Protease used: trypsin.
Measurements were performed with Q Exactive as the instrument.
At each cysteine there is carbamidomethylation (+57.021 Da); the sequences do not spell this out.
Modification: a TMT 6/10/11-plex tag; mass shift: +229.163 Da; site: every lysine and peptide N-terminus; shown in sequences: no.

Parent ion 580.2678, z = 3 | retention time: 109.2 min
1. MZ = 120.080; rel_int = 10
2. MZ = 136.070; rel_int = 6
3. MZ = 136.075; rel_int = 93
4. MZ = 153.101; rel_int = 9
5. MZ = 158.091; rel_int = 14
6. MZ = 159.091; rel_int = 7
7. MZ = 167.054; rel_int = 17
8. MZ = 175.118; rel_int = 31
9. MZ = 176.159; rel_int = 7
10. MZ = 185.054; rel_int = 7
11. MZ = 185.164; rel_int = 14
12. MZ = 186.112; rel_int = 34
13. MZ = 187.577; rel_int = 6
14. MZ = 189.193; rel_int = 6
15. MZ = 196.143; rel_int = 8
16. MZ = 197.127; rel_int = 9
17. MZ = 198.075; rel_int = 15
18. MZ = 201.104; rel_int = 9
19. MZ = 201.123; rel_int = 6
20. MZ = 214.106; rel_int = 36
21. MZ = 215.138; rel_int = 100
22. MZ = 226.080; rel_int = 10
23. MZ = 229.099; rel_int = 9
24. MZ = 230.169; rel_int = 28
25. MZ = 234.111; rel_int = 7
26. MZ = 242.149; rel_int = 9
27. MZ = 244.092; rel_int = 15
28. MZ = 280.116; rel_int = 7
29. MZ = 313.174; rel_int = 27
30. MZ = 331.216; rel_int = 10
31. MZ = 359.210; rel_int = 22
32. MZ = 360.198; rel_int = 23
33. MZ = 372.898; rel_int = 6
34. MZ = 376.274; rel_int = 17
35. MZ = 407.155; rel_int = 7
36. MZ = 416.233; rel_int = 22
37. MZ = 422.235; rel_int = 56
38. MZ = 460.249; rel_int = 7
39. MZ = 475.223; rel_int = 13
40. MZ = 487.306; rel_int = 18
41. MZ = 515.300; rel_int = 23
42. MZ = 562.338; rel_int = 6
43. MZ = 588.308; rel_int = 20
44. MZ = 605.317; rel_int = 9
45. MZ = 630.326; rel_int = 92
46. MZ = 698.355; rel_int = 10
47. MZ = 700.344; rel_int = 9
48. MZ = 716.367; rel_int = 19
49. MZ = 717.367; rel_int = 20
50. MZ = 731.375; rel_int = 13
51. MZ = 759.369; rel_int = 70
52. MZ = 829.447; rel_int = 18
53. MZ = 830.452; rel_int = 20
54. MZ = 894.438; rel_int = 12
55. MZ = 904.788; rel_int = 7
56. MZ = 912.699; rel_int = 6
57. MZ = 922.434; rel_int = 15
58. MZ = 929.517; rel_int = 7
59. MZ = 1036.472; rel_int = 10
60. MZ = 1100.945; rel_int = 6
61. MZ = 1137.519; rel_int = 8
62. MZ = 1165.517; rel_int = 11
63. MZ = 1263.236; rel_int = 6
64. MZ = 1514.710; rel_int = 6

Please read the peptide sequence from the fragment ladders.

The uncharged mass of the precursor at m/z 580.2678 (3+) is 1737.782 Da.

Start at 1.007 (a proton) and follow the b series from the N-terminus:
b1 359.210: +358.203 = E with the terminal +229.16
b2 416.233: +57.023 = G
b3 515.300: +99.067 = V
b4 630.326: +115.026 = D
b5 759.369: +129.043 = E
b6 922.434: +163.065 = Y
b7 1036.472: +114.038 = N
b8 1165.517: +129.045 = E
The whole peptide (MH+ - H2O) lies 555.26 above the last b ion, matching residues not identified by this step

Putting the steps together: EGVDEYNE<gap 555.26>. This is not a full sequence.

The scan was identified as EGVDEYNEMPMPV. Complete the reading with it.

- MPMPV: calculated 555.255, observed 555.26
Peptide mass: 1737.779 Da (calculated).

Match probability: 0.99
Assignments: 215.14: y2+, 136.08: Y immonium, 630.33: b4+, 759.37: b5+, 230.17: cleaved tag, 515.30: b3+, 416.23: b2+, 359.21: b1+, 487.31: a3+, 922.43: b6+, 244.09: internal-NE, 731.38: a5+, 894.44: a6+, 1165.52: b8+, 1036.47: b7+, 331.22: a1+, 226.08: internal-NE-H2O, 201.10: internal-MP-CO, 197.13: y2-H2O+, 229.10: internal-MP, 1137.52: a8+, 407.16: internal-EYN